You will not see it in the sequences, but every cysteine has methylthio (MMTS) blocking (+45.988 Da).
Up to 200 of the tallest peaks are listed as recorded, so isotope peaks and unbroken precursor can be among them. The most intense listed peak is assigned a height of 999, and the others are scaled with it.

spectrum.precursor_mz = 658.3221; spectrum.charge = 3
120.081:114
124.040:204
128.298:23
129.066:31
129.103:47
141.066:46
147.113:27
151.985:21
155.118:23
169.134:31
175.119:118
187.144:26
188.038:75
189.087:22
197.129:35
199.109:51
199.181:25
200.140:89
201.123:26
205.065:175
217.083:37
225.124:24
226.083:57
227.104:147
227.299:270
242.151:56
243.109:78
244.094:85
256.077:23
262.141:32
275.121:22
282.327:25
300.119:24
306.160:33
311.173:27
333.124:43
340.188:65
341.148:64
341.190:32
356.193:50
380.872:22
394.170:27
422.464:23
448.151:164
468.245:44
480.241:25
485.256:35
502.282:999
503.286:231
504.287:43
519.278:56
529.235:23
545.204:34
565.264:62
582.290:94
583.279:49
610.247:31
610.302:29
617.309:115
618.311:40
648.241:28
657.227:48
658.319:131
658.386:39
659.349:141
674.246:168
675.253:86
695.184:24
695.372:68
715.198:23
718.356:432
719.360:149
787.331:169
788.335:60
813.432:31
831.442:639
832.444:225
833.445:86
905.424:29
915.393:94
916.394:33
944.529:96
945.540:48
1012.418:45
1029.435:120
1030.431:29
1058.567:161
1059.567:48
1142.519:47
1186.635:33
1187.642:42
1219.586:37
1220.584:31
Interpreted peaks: 141.066 is b2-CH4SO+ | 169.134 is internal PV-CO | 175.119 is y1+ | 189.087 is internal TD-CO | 197.129 is internal PV | 199.109 is internal PE-CO | 205.065 is b2+ | 217.083 is internal TD | 227.104 is internal PE | 242.151 is internal IQ | 243.109 is internal QN | 244.094 is internal QD | 306.160 is y2+ | 333.124 is b3+ | 340.188 is internal PEI | 341.148 is internal QDP | 341.190 is internal PEI iso1 | 356.193 is internal IQN | 448.151 is b4+ | 468.245 is internal PEIQ | 485.256 is y4-NH3+ | 502.282 is y4+ | 503.286 is y4+ iso1 | 504.287 is y4+ iso2 | 545.204 is b5+ | 582.290 is internal PEIQN | 610.247 is b6-CH4SO+ | 617.309 is y5+ | 618.311 is y5+ iso1 | 658.319 is precursor+++ | 674.246 is b6+ | 675.253 is b6+ iso1 | 695.372 is internal PEIQNI | 718.356 is y6+ | 719.360 is y6+ iso1 | 787.331 is b7+ | 788.335 is b7+ iso1 | 813.432 is y7-H2O+ | 831.442 is y7+ | 832.444 is y7+ iso1 | 833.445 is y7+ iso2 | 915.393 is b8+ | 916.394 is b8+ iso1 | 944.529 is y8+ | 945.540 is y8+ iso1 | 1029.435 is b9+ | 1030.431 is b9+ iso1 | 1058.567 is y9+ | 1059.567 is y9+ iso1 | 1142.519 is b10+ | 1186.635 is y10+ | 1187.642 is y10+ iso1
Putative peptide: GM[Oxidation]QDPEIQNILTDPVMR
Confidence: very high, 99%
Calculated monoisotopic mass: 1971.9394 Da
Precursor mass error: +2.6 ppm
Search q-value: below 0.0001
Measured neutral mass: 1971.944 Da

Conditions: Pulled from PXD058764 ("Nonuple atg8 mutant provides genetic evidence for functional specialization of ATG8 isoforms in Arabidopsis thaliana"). The sample comes from Arabidopsis thaliana. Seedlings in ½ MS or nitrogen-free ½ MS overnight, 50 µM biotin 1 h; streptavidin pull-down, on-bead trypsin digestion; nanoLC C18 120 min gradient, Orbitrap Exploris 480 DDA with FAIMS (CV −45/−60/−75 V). Experimental condition: strain: Col-0; material: seedlings, 7-day-old; extract: streptavidin pull-down of biotinylated proteins, on-bead trypsin digest. Protein digestion was performed with trypsin. Setup: Orbitrap Exploris 480, HCD.